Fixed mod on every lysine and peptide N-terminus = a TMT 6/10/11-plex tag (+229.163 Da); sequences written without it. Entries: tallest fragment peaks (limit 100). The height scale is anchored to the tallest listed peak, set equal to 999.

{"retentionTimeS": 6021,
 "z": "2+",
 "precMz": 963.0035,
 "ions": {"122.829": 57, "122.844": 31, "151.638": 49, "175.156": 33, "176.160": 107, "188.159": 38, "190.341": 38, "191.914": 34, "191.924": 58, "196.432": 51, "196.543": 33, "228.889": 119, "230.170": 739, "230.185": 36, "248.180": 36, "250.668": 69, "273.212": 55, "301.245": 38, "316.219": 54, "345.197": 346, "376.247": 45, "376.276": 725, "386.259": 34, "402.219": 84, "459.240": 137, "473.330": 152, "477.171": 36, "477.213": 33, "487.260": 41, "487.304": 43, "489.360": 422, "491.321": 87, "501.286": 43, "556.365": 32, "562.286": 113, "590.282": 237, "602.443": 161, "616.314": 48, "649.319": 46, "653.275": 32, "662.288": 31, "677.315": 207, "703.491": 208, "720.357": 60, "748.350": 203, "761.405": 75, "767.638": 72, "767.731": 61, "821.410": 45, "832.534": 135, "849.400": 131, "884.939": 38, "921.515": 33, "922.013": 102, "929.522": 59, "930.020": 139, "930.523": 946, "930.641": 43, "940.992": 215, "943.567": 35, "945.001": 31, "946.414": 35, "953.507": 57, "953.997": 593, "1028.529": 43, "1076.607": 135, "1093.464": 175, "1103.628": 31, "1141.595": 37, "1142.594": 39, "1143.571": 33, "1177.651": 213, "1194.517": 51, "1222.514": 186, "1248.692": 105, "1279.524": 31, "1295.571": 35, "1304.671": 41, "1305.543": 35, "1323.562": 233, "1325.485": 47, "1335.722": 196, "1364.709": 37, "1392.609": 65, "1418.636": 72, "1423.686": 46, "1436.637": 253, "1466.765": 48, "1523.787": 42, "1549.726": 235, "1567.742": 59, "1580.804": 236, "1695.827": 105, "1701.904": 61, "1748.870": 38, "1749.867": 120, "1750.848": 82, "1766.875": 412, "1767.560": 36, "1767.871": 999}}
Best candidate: DGGMSATDEETLLK
Confidence: very strong
Modified residues: only the fixed ones | Elemental formula: C75[13C]8H139N17[15N]2O30S | Calculated mass: 1923.9865 Da | Bonds covered: 12 of 13 | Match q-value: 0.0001 | Neutral mass: 1923.992 Da | Order not shown by the fragments: D8-E9
Identified fragments: 376.276 y1 | 489.360 y2 | 602.443 y3 | 703.491 y4 | 832.534 y5 | 1076.607 y7 | 1177.651 y8 | 1248.692 y9 | 1335.722 y10 | 1466.765 y11 | 1523.787 y12 | 1580.804 y13 | 345.197 b1 | 402.219 b2 | 459.240 b3 | 590.282 b4 | 677.315 b5 | 748.350 b6 | 849.400 b7 | 1093.464 b9 | 1222.514 b10 | 1323.562 b11 | 1436.637 b12 | 1549.726 b13 | 943.567 y6-H2O | 946.414 b8-H2O | 1305.543 b11-H2O | 1418.636 b12-H2O | 562.286 a4 | 649.319 a5 | 720.357 a6 | 1194.517 a10 | 1295.571 a11 | 953.997 prec-H2O++ | 230.170 intact tag

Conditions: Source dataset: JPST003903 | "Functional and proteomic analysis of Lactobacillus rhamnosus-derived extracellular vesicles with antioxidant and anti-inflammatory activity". This one is from Lacticaseibacillus rhamnosus. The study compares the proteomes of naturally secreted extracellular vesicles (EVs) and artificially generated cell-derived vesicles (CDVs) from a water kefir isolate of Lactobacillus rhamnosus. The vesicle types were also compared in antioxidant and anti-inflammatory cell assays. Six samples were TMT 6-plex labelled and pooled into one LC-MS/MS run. Sample details: strain: BS-Pro-8 (KCTC 15876BP); material: bacterial vesicles (extracellular vesicles and cell-derived vesicles, pooled); method: TMT 6-plex, nano-LC C18, Orbitrap Exploris 480; tmt channels: extracellular vesicles and cell-derived vesicles. Protease used: trypsin. Tandem mass spectra were obtained by HCD.